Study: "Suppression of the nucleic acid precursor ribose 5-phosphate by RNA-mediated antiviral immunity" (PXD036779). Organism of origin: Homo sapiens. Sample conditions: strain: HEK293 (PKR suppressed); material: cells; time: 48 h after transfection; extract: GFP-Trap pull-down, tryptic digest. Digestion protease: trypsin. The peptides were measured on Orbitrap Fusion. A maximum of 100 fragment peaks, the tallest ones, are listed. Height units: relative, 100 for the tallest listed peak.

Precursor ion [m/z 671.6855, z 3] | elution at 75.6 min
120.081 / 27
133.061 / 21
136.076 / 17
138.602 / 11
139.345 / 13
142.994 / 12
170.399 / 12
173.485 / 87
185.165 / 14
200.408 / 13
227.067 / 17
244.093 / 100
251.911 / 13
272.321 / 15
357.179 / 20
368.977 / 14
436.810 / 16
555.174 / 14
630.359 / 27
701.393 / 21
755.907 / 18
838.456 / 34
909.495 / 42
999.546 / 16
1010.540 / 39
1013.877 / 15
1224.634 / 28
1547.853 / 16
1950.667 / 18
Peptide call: DQLFATLDVTAHAGTLPSR
Estimated confidence: fairly confident, 90%
Mods: none
Monoisotopic mass: 2012.0327 Da
Share of listed intensity explained: 50%
Residues whose order the peaks leave open: D1-Q2, F4-L7, D8-V9, G14-R19
Peak annotations:
* 244.093 = b2+
* 909.495 = y9+
* 1010.540 = y10+
* 838.456 = y8+
* 1224.634 = y12+
* 120.081 = imm(F)
* 630.359 = y6+
* 701.393 = y7+
* 357.179 = b3+
* 227.067 = b2-NH3+